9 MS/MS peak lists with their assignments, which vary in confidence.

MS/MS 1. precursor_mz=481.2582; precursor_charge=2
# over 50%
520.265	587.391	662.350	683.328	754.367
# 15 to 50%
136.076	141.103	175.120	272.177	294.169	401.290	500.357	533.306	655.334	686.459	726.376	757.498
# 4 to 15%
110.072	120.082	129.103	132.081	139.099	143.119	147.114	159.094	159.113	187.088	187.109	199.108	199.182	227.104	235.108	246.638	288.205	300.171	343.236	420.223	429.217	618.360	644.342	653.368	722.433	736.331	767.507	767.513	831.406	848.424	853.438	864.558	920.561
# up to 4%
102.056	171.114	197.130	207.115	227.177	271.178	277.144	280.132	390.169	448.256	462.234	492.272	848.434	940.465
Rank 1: LWEISTGR
Reliability: leaning
Precursor neutral mass: 960.502 Da
Ions assigned:
mz,ion
102.056,immonium E
159.094,immonium W
175.120,y1
272.177,a2
300.171,b2
420.223,y4
429.217,b3
533.306,y5
644.342,y6-H2O
662.350,y6
831.406,y7-NH3
848.424,y7

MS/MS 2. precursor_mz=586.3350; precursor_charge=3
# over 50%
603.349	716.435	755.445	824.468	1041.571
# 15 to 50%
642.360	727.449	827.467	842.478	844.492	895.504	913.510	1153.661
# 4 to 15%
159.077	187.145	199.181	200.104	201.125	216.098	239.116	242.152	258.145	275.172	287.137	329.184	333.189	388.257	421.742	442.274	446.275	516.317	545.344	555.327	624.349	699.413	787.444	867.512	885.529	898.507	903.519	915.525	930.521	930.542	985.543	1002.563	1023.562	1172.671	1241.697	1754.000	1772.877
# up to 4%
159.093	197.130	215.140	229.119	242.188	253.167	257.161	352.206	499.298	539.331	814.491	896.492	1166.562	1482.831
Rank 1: (+57.02)-IRIDSLSAQLSQLQK
Reliability: doubtful
Other contenders: IRID(+57.02)SLSAQLSQLQK (doubtful)
The fragments leave the site open.
Precursor neutral mass: 1755.983 Da
Ions assigned for the leading candidate:
mz,ion
159.077,internal-SA
200.104,internal-AQ
201.125,internal-SL
216.098,internal-SQ
229.119,internal-ID
242.152,internal-QL
257.161,y2-H2O
258.145,y2-NH3
275.172,y2
287.137,internal-SAQ
329.184,internal-QLS
388.257,y3
421.742,b7(2+)
516.317,y4
555.327,b4
603.349,y5
624.349,b5-H2O
642.360,b5
699.413,y6-NH3
716.435,y6
727.449,a6
755.445,b6
824.468,b7-H2O
827.467,y7-NH3
842.478,b7
844.492,y7
895.504,b8-H2O
896.492,b8-NH3
898.507,y8-NH3
913.510,b8
915.525,y8
985.543,y9-NH3
1002.563,y9
1023.562,b9-H2O
1041.571,b9
1241.697,b11
1482.831,b13

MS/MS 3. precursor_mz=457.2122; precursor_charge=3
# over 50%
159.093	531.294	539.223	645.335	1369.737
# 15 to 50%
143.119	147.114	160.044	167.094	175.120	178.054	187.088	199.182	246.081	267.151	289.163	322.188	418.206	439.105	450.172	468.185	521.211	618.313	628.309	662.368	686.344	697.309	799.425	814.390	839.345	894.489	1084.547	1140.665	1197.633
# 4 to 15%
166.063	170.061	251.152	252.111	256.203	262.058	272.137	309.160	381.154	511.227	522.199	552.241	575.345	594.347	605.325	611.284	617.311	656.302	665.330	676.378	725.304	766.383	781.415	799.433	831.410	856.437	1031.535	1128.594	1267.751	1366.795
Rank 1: (+57.02)-HGESAWNLENR
Reliability: tentative
Other contenders: H(+57.02)GESAWNLENR (doubtful)
The fragments leave the site open.
Precursor neutral mass: 1368.615 Da
Ions assigned for the leading candidate:
mz,ion
159.093,immonium W
167.094,a1
175.120,y1
252.111,b2
272.137,y2-NH3
289.163,y2
381.154,b3
418.206,y3
450.172,b4-H2O
468.185,b4
511.227,a5
521.211,b5-H2O
531.294,y4
539.223,b5
628.309,y5-NH3
645.335,y5
697.309,a6
725.304,b6
814.390,y6-NH3
831.410,y6
839.345,b7

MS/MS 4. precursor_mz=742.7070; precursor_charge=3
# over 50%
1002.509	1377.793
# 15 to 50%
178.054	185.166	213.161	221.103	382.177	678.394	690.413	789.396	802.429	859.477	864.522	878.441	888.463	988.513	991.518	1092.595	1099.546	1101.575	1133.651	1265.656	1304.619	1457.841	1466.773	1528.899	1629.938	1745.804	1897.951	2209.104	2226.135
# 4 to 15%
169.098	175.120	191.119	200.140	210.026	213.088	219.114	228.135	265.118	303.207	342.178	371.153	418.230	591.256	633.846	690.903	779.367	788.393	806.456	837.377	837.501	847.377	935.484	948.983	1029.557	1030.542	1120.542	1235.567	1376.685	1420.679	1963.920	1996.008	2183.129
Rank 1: ETVFTK(+57.02)SPYQEFTDHLVK
Reliability: doubtful
Precursor neutral mass: 2225.099 Da
Ions assigned:
mz,ion
213.088,b2-H2O
859.477,y7
948.983,y15(2+)
988.513,y8
1099.546,y9-NH3
1376.685,y11
1963.920,b16-NH3
1996.008,y16

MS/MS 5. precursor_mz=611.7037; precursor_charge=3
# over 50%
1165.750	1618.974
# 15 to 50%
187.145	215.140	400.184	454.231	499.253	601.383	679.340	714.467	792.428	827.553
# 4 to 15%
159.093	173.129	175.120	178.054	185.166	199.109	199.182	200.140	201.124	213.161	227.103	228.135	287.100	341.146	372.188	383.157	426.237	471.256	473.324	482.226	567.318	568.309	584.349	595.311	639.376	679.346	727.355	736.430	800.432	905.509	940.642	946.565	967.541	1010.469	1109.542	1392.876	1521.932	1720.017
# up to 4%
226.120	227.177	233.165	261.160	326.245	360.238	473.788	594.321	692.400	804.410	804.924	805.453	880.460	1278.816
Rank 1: ITPENLPQILLQLK(+57.02)R
Reliability: fairly confident
Mods: carbamidomethylation on K14 | Precursor neutral mass: 1832.089 Da | Residues whose order the peaks leave open: N5-L6, P7-Q8
Ions assigned:
mz,ion
175.120,y1
187.145,a2
199.109,internal-TP
199.182,internal-IL-CO
200.140,internal-NL-CO
215.140,b2
226.120,internal-PQ
227.103,internal-PE
227.177,internal-IL
228.135,internal-NL
341.146,internal-PEN
360.238,y2
454.231,internal-PENL
473.324,y3
584.349,y4-NH3
601.383,y4
679.346,internal-PENLPQ
714.467,y5
827.553,y6
940.642,y7
1165.750,y9
1392.876,y11
1521.932,y12
1618.974,y13
1720.017,y14

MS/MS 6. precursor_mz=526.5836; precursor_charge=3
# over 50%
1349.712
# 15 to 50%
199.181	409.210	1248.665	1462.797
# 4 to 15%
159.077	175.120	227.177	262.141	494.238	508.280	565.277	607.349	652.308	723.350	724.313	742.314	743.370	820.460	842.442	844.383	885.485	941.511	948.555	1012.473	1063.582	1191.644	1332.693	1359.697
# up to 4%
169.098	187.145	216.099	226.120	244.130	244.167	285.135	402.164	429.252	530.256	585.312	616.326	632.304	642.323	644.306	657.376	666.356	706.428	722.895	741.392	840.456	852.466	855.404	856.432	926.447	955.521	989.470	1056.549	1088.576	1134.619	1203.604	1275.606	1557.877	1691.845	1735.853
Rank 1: FHPN(+0.98)GSTLASAGFDR
Reliability: leaning
Precursor neutral mass: 1576.729 Da
Ions assigned:
mz,ion
175.120,y1
285.135,b2
494.238,y4
565.277,y5
652.308,y6
723.350,y7
724.313,b7-H2O
742.314,b7
855.404,b8
926.447,b9
1275.606,y13-H2O

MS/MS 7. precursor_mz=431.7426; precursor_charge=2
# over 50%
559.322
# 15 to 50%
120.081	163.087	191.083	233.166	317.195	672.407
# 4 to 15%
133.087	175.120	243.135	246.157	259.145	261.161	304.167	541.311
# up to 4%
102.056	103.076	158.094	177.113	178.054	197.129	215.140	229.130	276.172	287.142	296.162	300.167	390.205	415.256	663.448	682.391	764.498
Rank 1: (+43.01)-FIEIAAR
Reliability: fairly confident
Mods: carbamylation on the N-terminus | Precursor neutral mass: 861.471 Da | Residues whose order the peaks leave open: E3-I4
Ions assigned:
mz,ion
102.056,immonium E
120.081,immonium F
158.094,y1-NH3
163.087,a1
175.120,y1
191.083,b1
215.140,internal-IE-CO
229.130,y2-NH3
243.135,internal-IE
246.157,y2
276.172,a2
300.167,y3-NH3
304.167,b2
317.195,y3
541.311,y5-H2O
559.322,y5
672.407,y6

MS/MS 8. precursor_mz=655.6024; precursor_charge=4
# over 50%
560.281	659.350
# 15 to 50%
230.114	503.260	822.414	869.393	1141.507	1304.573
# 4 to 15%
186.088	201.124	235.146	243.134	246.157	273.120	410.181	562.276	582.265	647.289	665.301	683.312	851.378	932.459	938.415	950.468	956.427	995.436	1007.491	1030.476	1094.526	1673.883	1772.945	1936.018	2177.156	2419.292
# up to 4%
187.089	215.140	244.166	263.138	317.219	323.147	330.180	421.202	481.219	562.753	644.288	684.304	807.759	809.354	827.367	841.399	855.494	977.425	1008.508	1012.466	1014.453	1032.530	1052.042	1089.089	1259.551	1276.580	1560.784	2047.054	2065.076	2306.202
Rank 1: TVLELQYVLDKLGDDEVRTDLK(+57.02)
Reliability: doubtful
Precursor neutral mass: 2618.380 Da
Ions assigned:
mz,ion
201.124,b2
317.219,y2
1032.530,y8
1089.089,y18(2+)
1560.784,y13
1673.883,y14
1772.945,y15
1936.018,y16
2047.054,y17-NH3
2177.156,y18
2306.202,y19
2419.292,y20

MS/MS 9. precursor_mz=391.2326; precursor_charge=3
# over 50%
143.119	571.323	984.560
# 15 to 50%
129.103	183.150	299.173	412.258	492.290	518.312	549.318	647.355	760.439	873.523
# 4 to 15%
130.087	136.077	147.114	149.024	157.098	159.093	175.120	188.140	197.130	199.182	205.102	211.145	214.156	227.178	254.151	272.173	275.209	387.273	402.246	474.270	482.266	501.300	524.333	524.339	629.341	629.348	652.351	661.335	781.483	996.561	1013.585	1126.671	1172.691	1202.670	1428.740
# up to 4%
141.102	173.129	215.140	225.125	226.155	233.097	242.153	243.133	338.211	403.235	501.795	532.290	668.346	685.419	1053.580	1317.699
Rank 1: (+57.02)-IQILEGWKK
Reliability: fairly confident
Mods: carbamidomethylation on the N-terminus | Precursor neutral mass: 1170.676 Da | Residues whose order the peaks leave open: G6-W7
Ions assigned:
mz,ion
129.103,y1-H2O
130.087,y1-NH3
143.119,a1
147.114,y1
159.093,immonium W
199.182,internal-IL-CO
214.156,internal-QI-CO
215.140,internal-LE-CO
225.125,internal-LE-H2O
227.178,internal-IL
242.153,internal-QI
243.133,internal-LE
254.151,y6(3+)
275.209,y2
299.173,b2
412.258,b3
492.290,y8-H2O(2+)
501.300,y8(2+)
518.312,y4
629.341,y5-H2O
647.355,y5
760.439,y6
873.523,y7
984.560,y8-NH3

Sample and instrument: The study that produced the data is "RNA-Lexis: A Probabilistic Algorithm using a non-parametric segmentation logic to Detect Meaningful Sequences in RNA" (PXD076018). Organism(s): Homo sapiens. Digestion protease: trypsin. The mass spectrometer was Orbitrap Exploris 480. The peak lists were processed by MaxQuant, which moves fragments of known charge to their 1+ m/z.